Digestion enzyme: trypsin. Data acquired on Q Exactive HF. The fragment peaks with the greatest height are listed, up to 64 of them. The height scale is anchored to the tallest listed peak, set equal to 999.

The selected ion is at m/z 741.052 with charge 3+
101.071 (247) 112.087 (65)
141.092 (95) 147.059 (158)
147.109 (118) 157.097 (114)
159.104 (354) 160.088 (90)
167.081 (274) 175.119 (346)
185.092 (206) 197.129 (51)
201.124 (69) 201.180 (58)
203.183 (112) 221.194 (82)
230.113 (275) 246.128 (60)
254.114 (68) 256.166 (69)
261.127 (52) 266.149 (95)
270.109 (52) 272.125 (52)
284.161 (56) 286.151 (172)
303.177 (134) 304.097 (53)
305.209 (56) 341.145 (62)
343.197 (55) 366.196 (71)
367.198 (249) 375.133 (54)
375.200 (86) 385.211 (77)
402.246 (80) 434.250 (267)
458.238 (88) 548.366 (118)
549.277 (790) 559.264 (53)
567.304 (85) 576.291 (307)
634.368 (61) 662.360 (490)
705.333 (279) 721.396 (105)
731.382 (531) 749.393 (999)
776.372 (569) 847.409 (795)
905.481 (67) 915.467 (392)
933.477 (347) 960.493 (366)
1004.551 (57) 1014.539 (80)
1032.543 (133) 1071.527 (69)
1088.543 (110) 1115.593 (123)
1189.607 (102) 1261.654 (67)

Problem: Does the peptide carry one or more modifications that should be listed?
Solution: Yes, the peptide is modified: an iTRAQ 8-plex tag on the N-terminus and propionamide on C14.

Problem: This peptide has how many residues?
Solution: It has 17 residues.

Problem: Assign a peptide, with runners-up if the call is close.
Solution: {"(itraq8)-EDLSPSVTQLAAEC(pam)VQR": "90%"}

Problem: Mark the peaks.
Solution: 175.119 = y1, 303.177 = y2, 402.246 = y3, 576.291 = y4, 705.333 = y5, 776.372 = y6, 847.409 = y7, 960.493 = y8, 1088.543 = y9, 1189.607 = y10, 434.250 = b1, 549.277 = b2, 662.360 = b3, 749.393 = b4, 933.477 = b6, 1032.543 = b7, 1261.654 = b9, 286.151 = y2-17, 559.264 = y4-17, 1071.527 = y9-17, 731.382 = b4-18, 915.467 = b6-18, 1014.539 = b7-18, 1115.593 = b8-18, 634.368 = a3, 905.481 = a6, 1004.551 = a7, 157.097 = SP-28 internal, 167.081 = SP-18 internal, 185.092 = SP internal, 201.124 = LS internal, 230.113 = TQ internal, 254.114 = SPS-18 internal, 256.166 = LAA internal, 266.149 = PSV-18 internal, 272.125 = SPS internal, 284.161 = PSV internal, 304.097 = EC(pam) internal, 343.197 = TQL internal, 375.133 = AEC(pam) internal, 101.071 = imm Q, 112.087 = imm R-17

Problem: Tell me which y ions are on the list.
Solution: y1, y2, y3, y4, y5, y6, y7, y8, y9 and y10.

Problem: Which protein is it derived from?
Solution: Nidogen-1 (NID1, A0A452FG20), residues 124 to 140; it is shared, with other genes numbering 4.

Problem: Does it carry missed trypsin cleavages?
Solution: None were missed.

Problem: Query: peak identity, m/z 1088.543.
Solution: The peak at m/z 1088.543 is assigned to y9, which represents the last 9 residues (QLAAECVQR), charge 1+.